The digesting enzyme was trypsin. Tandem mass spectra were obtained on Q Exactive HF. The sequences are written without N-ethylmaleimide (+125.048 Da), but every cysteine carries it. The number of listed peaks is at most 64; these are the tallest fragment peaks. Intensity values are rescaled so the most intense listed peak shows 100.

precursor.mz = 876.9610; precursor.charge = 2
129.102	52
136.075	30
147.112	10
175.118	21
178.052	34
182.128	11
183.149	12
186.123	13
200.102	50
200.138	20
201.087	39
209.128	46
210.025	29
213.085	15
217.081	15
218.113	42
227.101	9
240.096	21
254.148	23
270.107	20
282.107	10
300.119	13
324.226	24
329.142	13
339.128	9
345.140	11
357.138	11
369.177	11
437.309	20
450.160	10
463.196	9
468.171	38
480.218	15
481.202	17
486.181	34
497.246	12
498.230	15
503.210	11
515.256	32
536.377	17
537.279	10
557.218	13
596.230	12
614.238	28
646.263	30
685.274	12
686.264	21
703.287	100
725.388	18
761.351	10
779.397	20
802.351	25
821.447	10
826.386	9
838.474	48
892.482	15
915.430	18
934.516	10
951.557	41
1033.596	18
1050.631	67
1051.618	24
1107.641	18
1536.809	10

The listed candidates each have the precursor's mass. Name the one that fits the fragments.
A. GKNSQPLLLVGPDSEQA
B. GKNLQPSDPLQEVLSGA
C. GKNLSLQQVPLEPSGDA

GKNSQPLLLVGPDSEQA, listed as A.

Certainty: firm
Annotated peaks:
186.123: b2
200.102: y2-H2O
201.087: y2-NH3
213.085: internal PD
217.081: internal SE
218.113: y2
254.148: internal VGP
270.107: internal GPD
282.107: internal PDS-H2O
300.119: internal PDS
324.226: internal PLL
329.142: y3-H2O
345.140: internal SEQ
357.138: internal GPDS
369.177: internal VGPD
437.309: internal PLLL
497.246: b5-H2O
498.230: b5-NH3
515.256: b5
536.377: internal PLLLV
557.218: internal PDSEQ
646.263: y6
685.274: y7-H2O
686.264: y7-NH3
703.287: y7
725.388: b7
802.351: y8
821.447: b8-NH3
838.474: b8
915.430: y9
934.516: b9-NH3
951.557: b9
1033.596: b10-NH3
1050.631: b10
1107.641: b11